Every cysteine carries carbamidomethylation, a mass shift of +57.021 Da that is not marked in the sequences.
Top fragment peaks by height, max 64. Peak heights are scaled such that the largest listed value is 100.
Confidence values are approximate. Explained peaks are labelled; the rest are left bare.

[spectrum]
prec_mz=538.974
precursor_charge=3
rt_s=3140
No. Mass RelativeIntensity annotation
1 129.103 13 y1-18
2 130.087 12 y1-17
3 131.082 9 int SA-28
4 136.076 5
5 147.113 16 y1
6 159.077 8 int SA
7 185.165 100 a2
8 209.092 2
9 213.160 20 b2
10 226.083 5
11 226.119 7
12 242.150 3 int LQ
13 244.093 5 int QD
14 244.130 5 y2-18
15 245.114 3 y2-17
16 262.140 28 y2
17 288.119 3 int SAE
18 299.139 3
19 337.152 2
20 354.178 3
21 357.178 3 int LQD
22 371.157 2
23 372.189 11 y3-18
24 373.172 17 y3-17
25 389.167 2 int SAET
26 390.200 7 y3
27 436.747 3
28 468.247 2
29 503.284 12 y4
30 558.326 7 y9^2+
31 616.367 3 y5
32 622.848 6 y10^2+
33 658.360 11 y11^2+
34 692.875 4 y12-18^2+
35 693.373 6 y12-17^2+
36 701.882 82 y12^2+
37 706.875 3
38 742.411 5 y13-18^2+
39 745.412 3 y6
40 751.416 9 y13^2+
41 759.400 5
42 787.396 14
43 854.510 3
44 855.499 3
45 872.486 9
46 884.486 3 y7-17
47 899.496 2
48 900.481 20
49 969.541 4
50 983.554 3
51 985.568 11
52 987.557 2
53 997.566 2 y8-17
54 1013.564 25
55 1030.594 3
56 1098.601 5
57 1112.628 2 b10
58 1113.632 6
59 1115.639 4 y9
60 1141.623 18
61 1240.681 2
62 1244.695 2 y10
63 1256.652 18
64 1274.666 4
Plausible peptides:
1. LVSAETLREILQDK (secure, 99%)
Formula: C70H123N19O24; Theoretical neutral mass: 1613.8988 Da; Protein match: DNA polymerase subunit gamma-2 (POLG2, Q9UHN1); Organism: Homo sapiens

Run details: The sample was obtained from Homo sapiens. Protein cleavage by trypsin. MS2 fragmentation method: HCD.